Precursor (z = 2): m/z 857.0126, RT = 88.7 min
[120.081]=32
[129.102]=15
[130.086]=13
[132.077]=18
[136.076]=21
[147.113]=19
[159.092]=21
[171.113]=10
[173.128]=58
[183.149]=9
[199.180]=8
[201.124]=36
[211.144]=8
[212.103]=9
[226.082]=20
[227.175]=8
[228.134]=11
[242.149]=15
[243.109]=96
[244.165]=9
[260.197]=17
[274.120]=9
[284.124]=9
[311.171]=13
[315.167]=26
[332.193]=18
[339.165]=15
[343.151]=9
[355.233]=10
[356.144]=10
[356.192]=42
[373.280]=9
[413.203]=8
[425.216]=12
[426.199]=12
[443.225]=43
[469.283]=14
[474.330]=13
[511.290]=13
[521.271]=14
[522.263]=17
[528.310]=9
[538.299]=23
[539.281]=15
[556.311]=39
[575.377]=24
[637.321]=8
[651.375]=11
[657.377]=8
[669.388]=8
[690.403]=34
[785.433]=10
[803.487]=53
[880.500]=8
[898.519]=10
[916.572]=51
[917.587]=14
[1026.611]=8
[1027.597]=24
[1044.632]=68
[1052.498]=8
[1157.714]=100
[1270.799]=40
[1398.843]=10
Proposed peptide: SINQLLQIIDTTLLK 0.99
Modified residues: none
Theoretical neutral mass: 1712.0084 Da
Matched intensity: 70%
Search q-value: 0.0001
Protein: CNH domain-containing protein (PSYICH_LOCUS11107, A0A9P0CYL0)
Location: 444-458
Organism: Psylliodes chrysocephalus
Neutral mass: 1712.011 Da
Order taken from the database: S1-I2
Fragment matches: 147.11 = y1; 260.20 = y2; 373.28 = y3; 474.33 = y4; 575.38 = y5; 690.40 = y6; 803.49 = y7; 916.57 = y8; 1044.63 = y9; 1157.71 = y10; 1270.80 = y11; 201.12 = b2; 315.17 = b3; 443.23 = b4; 556.31 = b5; 669.39 = b6; 129.10 = y1-H2O; 130.09 = y1-NH3; 1027.60 = y9-NH3; 425.22 = b4-H2O; 426.20 = b4-NH3; 538.30 = b5-H2O; 539.28 = b5-NH3; 173.13 = a2; 199.18 = LL-CO internal; 227.18 = LL internal; 228.13 = IN internal; 242.15 = QL internal; 243.11 = NQ internal; 355.23 = QLL internal; 356.19 = INQ internal

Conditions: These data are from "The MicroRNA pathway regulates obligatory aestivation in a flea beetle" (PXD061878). Taxonomy: Psylliodes chrysocephalus. Experimental condition: material: whole body, adult females (pool of 4). Protease used: trypsin. Fragmentation by HCD; spectra measured on Q Exactive.